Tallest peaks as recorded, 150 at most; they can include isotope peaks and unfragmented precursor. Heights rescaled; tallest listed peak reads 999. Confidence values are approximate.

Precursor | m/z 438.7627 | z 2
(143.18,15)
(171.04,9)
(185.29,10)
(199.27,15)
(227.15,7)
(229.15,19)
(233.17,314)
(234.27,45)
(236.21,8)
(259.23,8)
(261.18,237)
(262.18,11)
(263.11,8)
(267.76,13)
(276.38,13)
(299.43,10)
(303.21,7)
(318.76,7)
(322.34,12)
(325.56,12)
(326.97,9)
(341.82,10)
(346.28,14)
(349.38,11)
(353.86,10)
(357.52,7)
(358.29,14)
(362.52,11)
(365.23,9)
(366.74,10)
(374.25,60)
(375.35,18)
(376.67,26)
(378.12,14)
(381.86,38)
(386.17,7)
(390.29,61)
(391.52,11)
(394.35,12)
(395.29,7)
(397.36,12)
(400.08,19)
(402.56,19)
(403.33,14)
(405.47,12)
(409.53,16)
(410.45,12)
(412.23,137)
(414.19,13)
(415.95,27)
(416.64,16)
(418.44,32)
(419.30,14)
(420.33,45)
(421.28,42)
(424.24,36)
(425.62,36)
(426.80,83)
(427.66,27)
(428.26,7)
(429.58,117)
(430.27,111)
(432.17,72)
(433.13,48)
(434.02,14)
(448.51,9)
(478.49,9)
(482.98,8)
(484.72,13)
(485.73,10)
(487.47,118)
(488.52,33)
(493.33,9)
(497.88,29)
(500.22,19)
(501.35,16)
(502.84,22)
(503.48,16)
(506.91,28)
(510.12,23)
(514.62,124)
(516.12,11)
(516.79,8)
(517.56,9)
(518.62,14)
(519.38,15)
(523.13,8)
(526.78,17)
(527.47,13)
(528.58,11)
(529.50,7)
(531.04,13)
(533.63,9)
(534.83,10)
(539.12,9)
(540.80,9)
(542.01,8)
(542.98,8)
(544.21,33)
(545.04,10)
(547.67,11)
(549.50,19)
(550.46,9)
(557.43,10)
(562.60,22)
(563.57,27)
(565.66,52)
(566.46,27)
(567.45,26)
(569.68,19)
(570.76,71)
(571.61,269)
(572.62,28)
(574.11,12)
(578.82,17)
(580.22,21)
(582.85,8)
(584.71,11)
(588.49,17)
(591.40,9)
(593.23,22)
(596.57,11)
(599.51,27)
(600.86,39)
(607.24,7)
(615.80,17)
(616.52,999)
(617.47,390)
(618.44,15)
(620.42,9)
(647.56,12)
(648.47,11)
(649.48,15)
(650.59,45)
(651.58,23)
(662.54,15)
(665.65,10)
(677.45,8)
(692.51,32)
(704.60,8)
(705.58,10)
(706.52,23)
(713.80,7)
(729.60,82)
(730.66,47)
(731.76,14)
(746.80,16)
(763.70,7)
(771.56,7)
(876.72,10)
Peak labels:
y3	390.29
y5	616.52
b2	261.18
b3	374.25
b4	487.47
y5-NH3	599.51
a2	233.17
parent-H2O²⁺	429.58
b3 M+1	375.35
b4 M+1	488.52
y5 M+1	617.47
Candidate: LFLLQDK
Chance of being right: 50%
Lower-ranked matches: IFLIQDK (prob. 50%)
Precursor neutral mass: 875.511 Da

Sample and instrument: Sample: Selaginella moellendorffii. Sample details: run type: fraction series; material: green tissue; extract: native protein extract, size exclusion chromatography; fraction: SEC fraction 23. Proteolysis: trypsin. The mass spectrometer was Orbitrap Fusion Lumos. Fragment tolerance: 0.5 m/z.